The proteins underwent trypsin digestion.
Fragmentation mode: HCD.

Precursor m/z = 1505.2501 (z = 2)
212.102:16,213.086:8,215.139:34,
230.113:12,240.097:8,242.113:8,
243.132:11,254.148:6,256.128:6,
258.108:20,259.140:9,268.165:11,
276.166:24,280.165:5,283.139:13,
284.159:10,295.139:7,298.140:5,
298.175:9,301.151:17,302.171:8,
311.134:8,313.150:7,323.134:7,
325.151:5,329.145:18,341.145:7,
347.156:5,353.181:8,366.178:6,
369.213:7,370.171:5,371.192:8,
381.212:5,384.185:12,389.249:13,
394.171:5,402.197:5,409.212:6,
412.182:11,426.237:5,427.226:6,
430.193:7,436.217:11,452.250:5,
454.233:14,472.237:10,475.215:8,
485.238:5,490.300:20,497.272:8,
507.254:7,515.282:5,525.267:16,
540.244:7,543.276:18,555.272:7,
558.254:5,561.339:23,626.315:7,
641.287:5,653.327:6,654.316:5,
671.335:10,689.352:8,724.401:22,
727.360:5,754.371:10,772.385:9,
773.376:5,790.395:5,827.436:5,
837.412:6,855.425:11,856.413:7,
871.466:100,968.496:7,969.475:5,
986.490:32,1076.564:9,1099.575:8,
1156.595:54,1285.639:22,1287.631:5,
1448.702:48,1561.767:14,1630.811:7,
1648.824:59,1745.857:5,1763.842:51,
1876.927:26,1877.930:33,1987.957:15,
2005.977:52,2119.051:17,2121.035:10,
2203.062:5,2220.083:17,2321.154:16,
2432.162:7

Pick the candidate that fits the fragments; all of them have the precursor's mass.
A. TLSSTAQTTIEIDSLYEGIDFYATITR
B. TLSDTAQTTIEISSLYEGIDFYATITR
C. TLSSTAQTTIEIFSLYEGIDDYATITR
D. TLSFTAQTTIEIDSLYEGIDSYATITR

TLSSTAQTTIEIDSLYEGIDFYATITR, candidate A. How many b and y ions match? 22 for A, 15 for B, 15 for C and 7 for D.

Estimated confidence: 99%
Interpreted peaks:
y2 276.166
y3 389.249
y4 490.300
y5 561.339
y6 724.401
y7 871.466
y8 986.490
y9 1099.575
y10 1156.595
y11 1285.639
y14 1648.824
y15 1763.842
y16 1876.927
y17 2005.977
y18 2119.051
y19 2220.083
y20 2321.154
b2 215.139
b3 302.171
b7 689.352
b8 790.395
b14 1448.702
y2-NH3 259.140
y8-NH3 969.475
y14-H2O 1630.811
y15-H2O 1745.857
y17-H2O 1987.957
y19-NH3 2203.062
b3-H2O 284.159
b4-H2O 371.192
b5-H2O 472.237
b6-H2O 543.276
b7-H2O 671.335
b8-H2O 772.385
b8-NH3 773.376
b20-H2O 2121.035
b22-NH3 2432.162
internal QT-H2O 212.102
internal QT 230.113
internal IE 243.132
internal TAQ-H2O 283.139
internal TAQ 301.151
internal SSTA 347.156
internal TAQT 402.197
y16+i 1877.930